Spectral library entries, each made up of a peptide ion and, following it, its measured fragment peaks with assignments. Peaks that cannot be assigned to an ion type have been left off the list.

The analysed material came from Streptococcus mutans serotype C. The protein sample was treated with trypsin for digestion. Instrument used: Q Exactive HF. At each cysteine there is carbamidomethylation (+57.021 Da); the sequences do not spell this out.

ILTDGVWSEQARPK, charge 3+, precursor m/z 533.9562
129.103 87 y1-H2O
130.086 15 y1-NH3
147.113 36 y1
159.091 71 imm W
199.180 82 a2
227.175 12 b2
244.166 12 y2
274.104 20 internal TDG
579.309 17 y10^2
599.365 36 y5
636.817 13 y11^2
687.340 17 y12^2
728.404 43 y6
815.435 83 y7
1001.511 100 b9
Assignment confidence: 99%

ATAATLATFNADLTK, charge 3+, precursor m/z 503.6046
120.081 100 imm F
129.102 31 y1-H2O
130.086 13 y1-NH3
145.097 21 a2
147.113 17 y1
155.081 14 b2-H2O
173.093 20 b2
186.087 3 internal NA
187.144 13 internal TL-CO
215.139 9 internal TL
226.118 18 b3-H2O
244.129 12 b3
248.160 14 y2
301.114 3 internal NAD
315.164 3 b4
361.243 11 y3
398.203 8 b5-H2O
476.271 9 y4
511.287 11 b6-H2O
547.307 12 y5
582.326 3 b7-H2O
644.323 5 y6-NH3
661.350 33 y6
791.392 4 y7-NH3
808.411 15 y7
909.462 14 y8
962.494 5 b10
980.502 8 y9
Assignment confidence: 99%